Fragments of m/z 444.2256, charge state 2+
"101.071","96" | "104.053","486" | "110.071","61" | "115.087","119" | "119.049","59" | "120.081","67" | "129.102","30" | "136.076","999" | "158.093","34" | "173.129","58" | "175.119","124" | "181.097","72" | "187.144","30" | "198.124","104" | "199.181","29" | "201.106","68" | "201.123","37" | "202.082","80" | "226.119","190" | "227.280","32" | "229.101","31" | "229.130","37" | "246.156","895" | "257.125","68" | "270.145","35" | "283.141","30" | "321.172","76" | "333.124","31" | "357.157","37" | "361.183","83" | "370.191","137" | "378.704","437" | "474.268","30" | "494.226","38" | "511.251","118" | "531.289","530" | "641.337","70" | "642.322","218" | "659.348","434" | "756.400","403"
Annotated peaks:
175.119  y1
246.156  y2
361.183  y3
474.268  y4
531.289  y5
659.348  y6
756.400  y7
378.704  y7++
229.101  b2
357.157  b3
158.093  y1-NH3
229.130  y2-NH3
641.337  y6-H2O
642.322  y6-NH3
321.172  y6-H2O++
370.191  y7-NH3++
201.106  a2
198.124  internal-PQ-CO
226.119  internal-PQ
283.141  internal-PQG
511.251  internal-PQGLD
101.071  Q immonium
104.053  M immonium
Possible peptides:
  MPQGLDAR | 0.99
Mods: none | Precursor mass error: +4.0 ppm | Bonds covered: 7 of 7 | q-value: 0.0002 | Order not shown by the fragments: none

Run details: Digested with trypsin. Dissociation method: HCD.